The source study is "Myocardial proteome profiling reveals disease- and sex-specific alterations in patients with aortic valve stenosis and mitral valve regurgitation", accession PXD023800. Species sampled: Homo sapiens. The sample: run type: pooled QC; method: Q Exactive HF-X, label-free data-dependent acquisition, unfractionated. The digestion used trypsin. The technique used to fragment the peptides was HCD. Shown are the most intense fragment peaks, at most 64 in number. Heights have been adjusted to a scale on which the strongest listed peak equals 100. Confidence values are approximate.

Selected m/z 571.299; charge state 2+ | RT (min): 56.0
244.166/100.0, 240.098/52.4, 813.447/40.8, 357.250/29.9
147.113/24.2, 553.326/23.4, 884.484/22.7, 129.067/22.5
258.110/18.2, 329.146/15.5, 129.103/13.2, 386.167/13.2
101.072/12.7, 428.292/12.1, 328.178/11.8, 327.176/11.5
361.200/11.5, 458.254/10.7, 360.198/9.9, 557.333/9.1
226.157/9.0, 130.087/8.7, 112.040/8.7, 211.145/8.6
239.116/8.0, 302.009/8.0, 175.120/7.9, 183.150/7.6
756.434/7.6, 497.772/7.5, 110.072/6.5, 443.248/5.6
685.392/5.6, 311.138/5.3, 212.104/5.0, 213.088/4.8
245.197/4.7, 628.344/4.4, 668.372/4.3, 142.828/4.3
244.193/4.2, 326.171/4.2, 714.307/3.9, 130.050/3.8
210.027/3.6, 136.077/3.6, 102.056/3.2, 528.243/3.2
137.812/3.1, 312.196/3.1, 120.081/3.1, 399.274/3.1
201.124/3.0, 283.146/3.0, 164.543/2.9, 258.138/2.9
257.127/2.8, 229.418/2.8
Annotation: y1+ 147.11, y3+ 357.25, y4+ 428.29, y5+ 557.33, y6+ 685.39, y7+ 756.43, y8+ 813.45, y9+ 884.48, b1+ 130.05, b2+ 258.11, b3+ 329.15, b4+ 386.17, b7+ 714.31, y1-H2O+ 129.10, y1-NH3+ 130.09, y6-NH3+ 668.37, y10-H2O++ 497.77, b2-H2O+ 240.10, b3-H2O+ 311.14, a1+ 102.06, internal-AG 129.07, internal-PI-CO 183.15, internal-PI 211.15, internal-QAG 257.13, Imm-Q 101.07
Peptide call: (+42.01)-SQAGAQEAPIK
P(correct): 95%
Modified residues: acetylation on the N-terminus
Chemical formula: C48H80N14O18
Theoretical neutral mass: 1140.5775 Da
Share of listed intensity explained: 54%
Bonds covered: 9 of 10
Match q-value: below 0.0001
Taxon: Homo sapiens